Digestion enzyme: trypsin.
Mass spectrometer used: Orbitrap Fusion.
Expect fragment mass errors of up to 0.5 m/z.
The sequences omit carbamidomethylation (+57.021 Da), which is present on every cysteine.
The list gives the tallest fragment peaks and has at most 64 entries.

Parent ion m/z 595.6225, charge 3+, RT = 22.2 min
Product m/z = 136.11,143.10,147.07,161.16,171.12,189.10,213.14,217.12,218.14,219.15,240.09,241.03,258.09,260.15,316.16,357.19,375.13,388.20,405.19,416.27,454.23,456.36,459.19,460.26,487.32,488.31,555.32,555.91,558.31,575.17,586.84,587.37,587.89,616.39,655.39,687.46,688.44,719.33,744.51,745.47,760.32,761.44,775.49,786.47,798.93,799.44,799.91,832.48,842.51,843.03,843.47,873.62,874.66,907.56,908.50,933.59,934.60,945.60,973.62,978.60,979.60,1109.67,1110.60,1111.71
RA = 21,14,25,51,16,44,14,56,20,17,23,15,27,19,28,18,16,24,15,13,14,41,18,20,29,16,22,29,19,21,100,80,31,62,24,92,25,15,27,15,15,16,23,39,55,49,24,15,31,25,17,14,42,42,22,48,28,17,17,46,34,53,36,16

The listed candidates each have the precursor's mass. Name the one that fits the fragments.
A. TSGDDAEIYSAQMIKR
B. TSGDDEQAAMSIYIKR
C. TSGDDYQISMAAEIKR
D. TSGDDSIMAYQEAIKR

D fits best.

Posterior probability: 99%
Assignments: 136.11 is imm Y | 161.16 is a2 | 171.12 is b2-H2O | 189.10 is b2 | 416.27 is y3 | 487.32 is y4 | 555.32 is y9 2+ | 616.39 is y5 | 655.39 is y11 2+ | 744.51 is y6 | 745.47 is y6 isotope | 761.44 is y13-H2O 2+ | 798.93 is y14 2+ | 842.51 is y15 2+ | 907.56 is y7 | 908.50 is y7 isotope | 978.60 is y8 | 979.60 is y8 isotope | 1109.67 is y9 | 1110.60 is y9 isotope